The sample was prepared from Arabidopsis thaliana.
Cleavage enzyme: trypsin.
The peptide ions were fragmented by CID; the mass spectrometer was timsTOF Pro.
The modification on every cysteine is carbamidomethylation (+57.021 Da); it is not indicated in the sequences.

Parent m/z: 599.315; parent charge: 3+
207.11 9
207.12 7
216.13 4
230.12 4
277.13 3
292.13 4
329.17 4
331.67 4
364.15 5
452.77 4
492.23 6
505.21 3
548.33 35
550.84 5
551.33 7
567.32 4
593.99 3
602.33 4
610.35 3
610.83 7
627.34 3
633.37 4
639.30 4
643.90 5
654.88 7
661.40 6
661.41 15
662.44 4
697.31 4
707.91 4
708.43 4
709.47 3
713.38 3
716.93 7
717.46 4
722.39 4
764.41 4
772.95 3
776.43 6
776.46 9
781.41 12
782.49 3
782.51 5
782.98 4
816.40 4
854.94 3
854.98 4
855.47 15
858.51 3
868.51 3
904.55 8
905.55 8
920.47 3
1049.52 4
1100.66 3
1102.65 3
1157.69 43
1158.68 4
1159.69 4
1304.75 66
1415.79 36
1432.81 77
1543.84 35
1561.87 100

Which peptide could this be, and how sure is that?
SFEQFGPVKDIYLPR
Certainty: 99%

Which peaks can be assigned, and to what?
y4 548.33
y5 +I 661.40
y6 +D 776.43
y7 +K 904.55
y7++ 452.77
y9 +PV 1100.66
y9++ 550.84
y10 +G 1157.69
y11 +F 1304.75
y12 +Q 1432.81
y13 +E 1561.87
y14++ +F 854.98
b3 +SFE 364.15
b5 +QF 639.30
y12-NH3 1415.79
y12-H2O++ 707.91
y13-H2O 1543.84
a2 207.11
y7 isotope 905.55
y10 isotope 1158.68
y10 2nd isotope 1159.69